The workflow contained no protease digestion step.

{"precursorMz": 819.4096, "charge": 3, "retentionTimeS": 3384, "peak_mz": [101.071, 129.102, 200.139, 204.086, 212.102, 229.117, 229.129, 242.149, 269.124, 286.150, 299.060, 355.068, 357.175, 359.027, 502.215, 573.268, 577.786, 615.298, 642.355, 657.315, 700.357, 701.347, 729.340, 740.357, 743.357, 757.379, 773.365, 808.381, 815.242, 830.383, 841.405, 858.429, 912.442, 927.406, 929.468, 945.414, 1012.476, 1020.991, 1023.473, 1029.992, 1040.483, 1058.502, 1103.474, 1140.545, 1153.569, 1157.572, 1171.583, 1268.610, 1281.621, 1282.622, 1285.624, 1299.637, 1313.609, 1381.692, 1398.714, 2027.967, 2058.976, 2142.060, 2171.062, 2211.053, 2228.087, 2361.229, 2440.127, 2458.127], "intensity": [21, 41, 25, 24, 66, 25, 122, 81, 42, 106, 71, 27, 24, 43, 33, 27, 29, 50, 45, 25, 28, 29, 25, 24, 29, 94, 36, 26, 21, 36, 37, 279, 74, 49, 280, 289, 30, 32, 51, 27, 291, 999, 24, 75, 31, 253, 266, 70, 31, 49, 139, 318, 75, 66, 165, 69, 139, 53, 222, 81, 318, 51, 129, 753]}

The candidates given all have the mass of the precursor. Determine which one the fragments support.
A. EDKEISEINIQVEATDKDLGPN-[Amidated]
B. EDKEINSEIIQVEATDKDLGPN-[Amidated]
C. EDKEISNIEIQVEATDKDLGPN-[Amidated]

B

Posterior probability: 99%
Identified fragments: y2 at 229.13 | y3 at 286.15 | y6 at 642.36 | y7 at 757.38 | y8 at 858.43 | y9 at 929.47 | y11 at 1157.57 | y12 at 1285.62 | b4 at 502.22 | b5 at 615.30 | b6 at 729.34 | b8 at 945.41 | b9 at 1058.50 | b10 at 1171.58 | b11 at 1299.64 | b12 at 1398.71 | b19 at 2171.06 | b20 at 2228.09 | y2-NH3 at 212.10 | y3-NH3 at 269.12 | y7-NH3 at 740.36 | y8-NH3 at 841.41 | y9-NH3 at 912.44 | y11-NH3 at 1140.55 | y12-NH3 at 1268.61 | b8-H2O at 927.41 | b9-H2O at 1040.48 | b10-H2O at 1153.57 | b10-NH3²⁺ at 577.79 | b11-H2O at 1281.62 | b11-NH3 at 1282.62 | b12-NH3 at 1381.69 | b18-NH3²⁺ at 1020.99 | b20-NH3 at 2211.05 | a6 at 701.35 | int VE at 229.12 | int IQ at 242.15 | int EIN at 357.18 | immonium Q at 101.07